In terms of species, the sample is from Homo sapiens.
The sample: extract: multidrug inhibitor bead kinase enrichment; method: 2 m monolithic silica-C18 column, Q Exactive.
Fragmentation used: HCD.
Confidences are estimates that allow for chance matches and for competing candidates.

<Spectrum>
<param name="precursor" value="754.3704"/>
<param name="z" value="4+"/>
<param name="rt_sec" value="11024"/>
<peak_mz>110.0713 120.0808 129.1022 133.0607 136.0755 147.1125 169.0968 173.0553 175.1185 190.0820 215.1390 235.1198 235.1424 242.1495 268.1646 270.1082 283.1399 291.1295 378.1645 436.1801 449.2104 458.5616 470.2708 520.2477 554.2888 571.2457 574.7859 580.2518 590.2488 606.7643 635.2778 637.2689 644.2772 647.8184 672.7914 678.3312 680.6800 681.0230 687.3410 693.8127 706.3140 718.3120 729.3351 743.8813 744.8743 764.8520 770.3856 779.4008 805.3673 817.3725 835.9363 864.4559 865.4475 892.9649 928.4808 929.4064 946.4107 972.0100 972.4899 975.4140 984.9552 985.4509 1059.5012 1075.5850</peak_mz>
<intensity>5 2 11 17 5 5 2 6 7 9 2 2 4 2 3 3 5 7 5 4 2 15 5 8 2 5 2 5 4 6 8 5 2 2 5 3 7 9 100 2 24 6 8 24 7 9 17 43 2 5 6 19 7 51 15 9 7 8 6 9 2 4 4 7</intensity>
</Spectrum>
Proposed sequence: GEPHDVAPN[Deamidated]GPSAGGLAIPQSSSSSSRPPTR (near certain)
Modifications: deamidation on N9
Mass error: +1.2 ppm
Bond coverage: 13 of 30
Species: Homo sapiens
Precursor neutral mass: 3013.452 Da
Fragment annotation:
mz,ion
110.07,Imm-H
169.10,internal-AP
173.06,internal-N[Deamidated]G
175.12,y1+
235.12,internal-PH
242.15,internal-GLA
268.16,internal-VAP
270.11,internal-PN[Deamidated]G
449.21,internal-PHDV
458.56,y13+++
470.27,y4+
520.25,internal-PHDVA
571.25,b12-H2O++
574.79,y11++
580.25,b12++
606.76,b13-H2O++
635.28,b6+
644.28,b14++
672.79,b15++
678.33,y13-H2O++
680.68,y21+++
687.34,y13++
706.31,b7+
729.34,b16++
743.88,y14++
764.85,b17++
770.39,y24+++
779.40,y15++
835.94,y16++
864.46,y17++
892.96,y18++
928.48,y19++
975.41,b10+